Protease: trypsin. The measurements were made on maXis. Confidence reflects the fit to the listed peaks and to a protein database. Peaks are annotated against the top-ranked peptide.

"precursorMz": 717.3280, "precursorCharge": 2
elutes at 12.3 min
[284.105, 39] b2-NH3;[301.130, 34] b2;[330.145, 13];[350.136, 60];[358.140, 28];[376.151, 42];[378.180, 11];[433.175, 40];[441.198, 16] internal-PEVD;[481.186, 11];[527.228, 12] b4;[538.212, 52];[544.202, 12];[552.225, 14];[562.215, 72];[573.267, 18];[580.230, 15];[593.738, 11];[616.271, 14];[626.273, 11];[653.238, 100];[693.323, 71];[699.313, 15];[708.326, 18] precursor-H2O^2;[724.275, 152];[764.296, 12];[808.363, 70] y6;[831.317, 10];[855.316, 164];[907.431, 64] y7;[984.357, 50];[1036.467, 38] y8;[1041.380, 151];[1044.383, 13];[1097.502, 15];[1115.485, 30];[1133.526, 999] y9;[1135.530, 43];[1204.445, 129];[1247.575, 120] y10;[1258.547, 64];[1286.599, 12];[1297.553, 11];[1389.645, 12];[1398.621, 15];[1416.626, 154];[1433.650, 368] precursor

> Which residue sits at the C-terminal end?
R, arginine.

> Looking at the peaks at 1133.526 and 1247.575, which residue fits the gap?
The distance between the peaks is 114.049, which fits the residue mass of asparagine (N), 114.043.

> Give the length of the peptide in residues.
It contains 11 residues.

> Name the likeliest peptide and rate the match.
1. WNPEVDC[Carbamidomethyl]TEKR [99%]
Looks chimeric with: ETYGEMADC[Carbamidomethyl]C[Carbamidomethyl]AK [z=2] - y3 378.180, y4 538.212, b5 580.230, y5 653.238, y6 724.275, y7 855.316, y8 984.357, y9 1041.380, y10 1204.445